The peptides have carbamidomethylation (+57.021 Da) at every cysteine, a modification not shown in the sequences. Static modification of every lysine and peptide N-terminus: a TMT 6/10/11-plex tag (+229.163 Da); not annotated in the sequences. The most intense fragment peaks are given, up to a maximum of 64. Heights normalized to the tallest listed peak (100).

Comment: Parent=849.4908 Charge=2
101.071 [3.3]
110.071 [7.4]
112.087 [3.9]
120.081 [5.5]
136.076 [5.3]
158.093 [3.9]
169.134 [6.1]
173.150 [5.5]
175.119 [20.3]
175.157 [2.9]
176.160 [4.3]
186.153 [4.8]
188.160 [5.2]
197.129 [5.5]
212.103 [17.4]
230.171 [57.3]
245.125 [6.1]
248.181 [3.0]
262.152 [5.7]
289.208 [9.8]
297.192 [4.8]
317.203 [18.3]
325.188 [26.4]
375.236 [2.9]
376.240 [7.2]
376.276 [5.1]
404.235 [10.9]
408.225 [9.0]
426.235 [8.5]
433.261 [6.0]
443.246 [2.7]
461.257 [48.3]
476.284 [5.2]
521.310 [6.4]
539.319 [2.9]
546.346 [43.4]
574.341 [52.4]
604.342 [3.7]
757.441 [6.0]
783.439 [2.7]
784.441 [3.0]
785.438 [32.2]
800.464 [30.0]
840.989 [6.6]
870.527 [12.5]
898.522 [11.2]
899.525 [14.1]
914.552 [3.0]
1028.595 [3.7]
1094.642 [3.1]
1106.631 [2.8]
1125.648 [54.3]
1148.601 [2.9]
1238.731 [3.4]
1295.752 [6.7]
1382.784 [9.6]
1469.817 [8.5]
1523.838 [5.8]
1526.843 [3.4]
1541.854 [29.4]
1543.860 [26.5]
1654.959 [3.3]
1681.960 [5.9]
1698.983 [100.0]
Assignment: SSGLPNIPVQTISR (very high, 99%)
Chemical formula: C71[13C]4H129N20[15N]O23 | Monoisotopic mass: 1696.9675 Da | Error: -0.3 ppm | Intensity explained: 54% | Bonds covered: 11 of 13 | Protein match: Transferrin receptor protein 1 (TFRC, P02786) | Residues: 326-339 | Taxon: Homo sapiens
What each peak is:
- y1, 175.119
- y2, 262.152
- y3, 375.236
- y4, 476.284
- y5, 604.342
- y7, 800.464
- b1, 317.203
- b2, 404.235
- b3, 461.257
- b4, 574.341
- b6, 785.438
- b7, 898.522
- b9, 1094.642
- y1-NH3, 158.093
- y2-NH3, 245.125
- y7-NH3, 783.439
- y10-H2O, 1106.631
- b3-H2O, 443.246
- a1, 289.208
- a2, 376.240
- a3, 433.261
- a4, 546.346
- a6, 757.441
- a7, 870.527
- internal-LPN, 325.188
- internal-PVQT, 426.235
- internal-PNIPV, 521.310
- internal-PVQTI, 539.319
- immonium Q, 101.071
- immonium R-NH3, 112.087
- whole tag, 230.171

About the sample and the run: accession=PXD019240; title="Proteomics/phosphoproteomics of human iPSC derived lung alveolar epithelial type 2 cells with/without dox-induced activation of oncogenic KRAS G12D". Taxon: Homo sapiens. Recorded for this sample: strain: iPSC line with NKX2-1 GFP and SFTPC tdTomato reporters; material: iPSC-derived alveolar epithelial type 2 cells; genotype: doxycycline-inducible KRAS G12D in AAVS1; extract: whole proteome; tmt mix: doxycycline vs vehicle. The proteins had been digested by trypsin. MS used: Q Exactive HF-X. Fragment peaks have been charge-reduced to 1+ wherever their charge could be determined.